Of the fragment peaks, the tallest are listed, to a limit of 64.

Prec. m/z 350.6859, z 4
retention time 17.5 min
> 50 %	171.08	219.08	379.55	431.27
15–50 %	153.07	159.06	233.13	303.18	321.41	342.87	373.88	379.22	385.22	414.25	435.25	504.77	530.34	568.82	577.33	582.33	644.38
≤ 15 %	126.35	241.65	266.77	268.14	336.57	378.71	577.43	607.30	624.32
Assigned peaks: y3 (431.27), y4 (530.34), y5 (644.38), y7²⁺ (435.25), y9²⁺ (577.33), y9³⁺ (385.22), y3-NH3 (414.25), y9-NH3²⁺ (568.82), a2 (219.08)
Candidates:
1. DMQRPQNVQRK, 0.99
Chemical formula: C56H98N22O18S
Intensity explained: 37%
Cleavages seen: 5 of 10
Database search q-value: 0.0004

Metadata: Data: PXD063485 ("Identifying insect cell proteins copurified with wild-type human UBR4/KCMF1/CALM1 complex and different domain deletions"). Organism(s): Trichoplusia ni. Conditions of this sample: strain: High Five cells; material: purified recombinant human UBR4/KCMF1/CALM1 complex with copurified insect proteins; extract: HisTrap affinity and size-exclusion purification. Enzymatic digestion was performed using Asp-N. These are HCD spectra acquired on Orbitrap Exploris 480.